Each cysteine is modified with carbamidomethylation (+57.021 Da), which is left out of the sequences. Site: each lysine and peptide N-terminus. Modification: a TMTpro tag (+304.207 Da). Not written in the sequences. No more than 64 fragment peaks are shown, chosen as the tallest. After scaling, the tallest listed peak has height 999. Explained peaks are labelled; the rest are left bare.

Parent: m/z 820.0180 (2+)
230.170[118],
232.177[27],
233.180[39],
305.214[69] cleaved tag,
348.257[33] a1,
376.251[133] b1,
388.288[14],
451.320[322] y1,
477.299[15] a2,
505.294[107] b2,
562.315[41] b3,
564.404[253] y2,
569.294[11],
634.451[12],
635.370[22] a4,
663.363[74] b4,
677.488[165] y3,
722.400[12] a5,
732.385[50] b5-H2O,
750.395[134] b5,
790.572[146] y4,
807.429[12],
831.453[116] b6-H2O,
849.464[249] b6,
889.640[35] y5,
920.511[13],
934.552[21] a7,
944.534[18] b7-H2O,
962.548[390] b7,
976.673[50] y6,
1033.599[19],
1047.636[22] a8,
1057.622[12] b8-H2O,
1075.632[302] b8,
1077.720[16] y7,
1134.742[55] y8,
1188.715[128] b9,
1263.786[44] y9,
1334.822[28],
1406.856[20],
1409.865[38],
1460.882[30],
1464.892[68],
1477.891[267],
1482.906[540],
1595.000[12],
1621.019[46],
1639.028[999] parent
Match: AEGTSVLIIK 99%
Modified residues: only the fixed ones
Monoisotopic mass: 1638.0213 Da
Explained intensity: 75%
Cleavages seen: 9 of 9
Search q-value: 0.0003
Protein's organism: Python bivittatus
Measured neutral mass: 1638.021 Da
Residues the ladder does not order: none

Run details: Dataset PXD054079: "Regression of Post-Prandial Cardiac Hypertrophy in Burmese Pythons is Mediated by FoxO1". Species of origin: Python bivittatus. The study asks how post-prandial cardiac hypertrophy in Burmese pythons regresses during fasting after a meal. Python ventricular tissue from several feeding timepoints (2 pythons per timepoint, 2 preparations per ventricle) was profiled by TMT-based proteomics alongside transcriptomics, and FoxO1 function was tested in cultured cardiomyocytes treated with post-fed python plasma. The sample: material: heart ventricle tissue; mixed: pooled feeding timepoints (TMT multiplex). Protein cleavage by trypsin. Acquisition was done on Q Exactive HF-X. Charge deconvolution was applied to those fragments whose charge was readable.